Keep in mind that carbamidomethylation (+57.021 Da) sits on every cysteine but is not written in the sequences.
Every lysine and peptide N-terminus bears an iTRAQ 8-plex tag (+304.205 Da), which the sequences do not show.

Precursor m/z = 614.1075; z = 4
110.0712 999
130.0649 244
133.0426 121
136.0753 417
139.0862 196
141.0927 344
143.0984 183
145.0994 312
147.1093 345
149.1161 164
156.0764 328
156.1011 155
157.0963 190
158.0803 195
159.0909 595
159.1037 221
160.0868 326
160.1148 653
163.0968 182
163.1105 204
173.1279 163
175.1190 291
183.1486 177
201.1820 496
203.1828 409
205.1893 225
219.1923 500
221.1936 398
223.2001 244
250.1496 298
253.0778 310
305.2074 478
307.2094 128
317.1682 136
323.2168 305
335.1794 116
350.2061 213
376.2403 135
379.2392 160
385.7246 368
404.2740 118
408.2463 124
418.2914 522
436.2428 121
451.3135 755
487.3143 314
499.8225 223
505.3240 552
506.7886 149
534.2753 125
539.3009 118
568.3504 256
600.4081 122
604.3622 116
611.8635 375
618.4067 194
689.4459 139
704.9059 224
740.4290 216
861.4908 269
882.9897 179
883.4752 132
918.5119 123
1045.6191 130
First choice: ISIAN[+0.9840]GLAWSHDKK (secure, 98%)
Molecular formula: C90[13C]21H181N28[15N]3O30; Monoisotopic mass: 2452.4206 Da; Precursor mass error: -8.0 ppm; Intensity explained: 39%; Bond coverage: 11 of 13; From protein: Regucalcin (C7M84_013350, A0A423SWB6); Protein's organism: Penaeus vannamei; Neutral mass: 2452.401 Da
Assignments: 110.0712 (immonium H) | 451.3135 (y1) | 159.0909 (immonium W) | 505.3240 (b2) | 418.2914 (b1) | 305.2074 (tag ion) | 611.8635 (y5^2) | 487.3143 (b2-H2O) | 861.4908 (b6) | 568.3504 (y4^2) | 704.9059 (y6^2) | 499.8225 (y3^2) | 740.4290 (y7^2) | 618.4067 (b3) | 882.9897 (y10^2) | 379.2392 (y4^3) | 689.4459 (b4) | 1045.6191 (b8) | 408.2463 (y5^3) | 918.5119 (y11^2)

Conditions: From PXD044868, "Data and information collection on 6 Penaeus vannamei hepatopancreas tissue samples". The analysed material came from Penaeus vannamei. Sample conditions: material: hepatopancreas; treatment: white spot syndrome virus infection; time: 12 h post infection. Protease for the digest: trypsin. Mass spectrometer: Q Exactive HF.